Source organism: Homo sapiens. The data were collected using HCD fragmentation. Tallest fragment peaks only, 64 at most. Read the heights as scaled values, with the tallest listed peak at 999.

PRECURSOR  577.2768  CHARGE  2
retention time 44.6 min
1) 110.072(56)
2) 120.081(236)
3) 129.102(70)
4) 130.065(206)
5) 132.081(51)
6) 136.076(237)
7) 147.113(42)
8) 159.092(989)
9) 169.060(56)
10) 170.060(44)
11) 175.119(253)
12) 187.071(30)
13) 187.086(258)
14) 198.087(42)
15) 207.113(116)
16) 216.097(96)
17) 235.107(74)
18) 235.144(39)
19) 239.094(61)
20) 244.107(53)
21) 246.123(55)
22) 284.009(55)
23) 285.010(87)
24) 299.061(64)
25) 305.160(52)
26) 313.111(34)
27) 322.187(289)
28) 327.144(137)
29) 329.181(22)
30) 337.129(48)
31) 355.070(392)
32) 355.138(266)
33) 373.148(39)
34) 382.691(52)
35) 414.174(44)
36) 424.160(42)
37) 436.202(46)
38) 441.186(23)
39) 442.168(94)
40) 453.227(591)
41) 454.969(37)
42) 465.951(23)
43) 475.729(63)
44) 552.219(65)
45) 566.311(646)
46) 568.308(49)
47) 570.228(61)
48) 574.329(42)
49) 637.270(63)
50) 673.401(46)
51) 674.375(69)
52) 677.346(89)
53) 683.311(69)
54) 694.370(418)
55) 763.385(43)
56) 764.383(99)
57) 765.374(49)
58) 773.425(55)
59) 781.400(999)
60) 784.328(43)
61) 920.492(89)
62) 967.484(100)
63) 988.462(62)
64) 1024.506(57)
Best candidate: EGWSQIMFR
Confidence: very high, 99%
Alternative assignments: nothing close
Error: +0.4 ppm
Bond coverage: 8 of 8
From protein: Calpain-13 (CAPN13, Q6MZZ7)
Organism: Homo sapiens
Stretches of unproven order: none
Annotated peaks:
1) 110.072(56) <unknown>
2) 120.081(236) <imm F>
3) 129.102(70) <unknown>
4) 130.065(206) <unknown>
5) 132.081(51) <unknown>
6) 136.076(237) <unknown>
7) 147.113(42) <unknown>
8) 159.092(989) <imm W>
9) 169.060(56) <b2-18>
10) 170.060(44) <unknown>
11) 175.119(253) <y1>
12) 187.071(30) <b2>
13) 187.086(258) <unknown>
14) 198.087(42) <internal-SQ-18>
15) 207.113(116) <unknown>
16) 216.097(96) <internal-SQ>
17) 235.107(74) <unknown>
18) 235.144(39) <unknown>
19) 239.094(61) <unknown>
20) 244.107(53) <internal-GW>
21) 246.123(55) <unknown>
22) 284.009(55) <unknown>
23) 285.010(87) <unknown>
24) 299.061(64) <unknown>
25) 305.160(52) <y2-17>
26) 313.111(34) <unknown>
27) 322.187(289) <y2>
28) 327.144(137) <unknown>
29) 329.181(22) <internal-SQI>
30) 337.129(48) <unknown>
31) 355.070(392) <unknown>
32) 355.138(266) <b3-18>
33) 373.148(39) <b3>
34) 382.691(52) <y6-17^2>
35) 414.174(44) <unknown>
36) 424.160(42) <unknown>
37) 436.202(46) <y3-17>
38) 441.186(23) <unknown>
39) 442.168(94) <b4-18>
40) 453.227(591) <y3>
41) 454.969(37) <unknown>
42) 465.951(23) <unknown>
43) 475.729(63) <y7-17^2>
44) 552.219(65) <unknown>
45) 566.311(646) <y4>
46) 568.308(49) <unknown>
47) 570.228(61) <b5-18>
48) 574.329(42) <unknown>
49) 637.270(63) <unknown>
50) 673.401(46) <unknown>
51) 674.375(69) <unknown>
52) 677.346(89) <y5-17>
53) 683.311(69) <b6-18>
54) 694.370(418) <y5>
55) 763.385(43) <y6-18>
56) 764.383(99) <y6-17>
57) 765.374(49) <unknown>
58) 773.425(55) <unknown>
59) 781.400(999) <y6>
60) 784.328(43) <unknown>
61) 920.492(89) <unknown>
62) 967.484(100) <y7>
63) 988.462(62) <unknown>
64) 1024.506(57) <y8>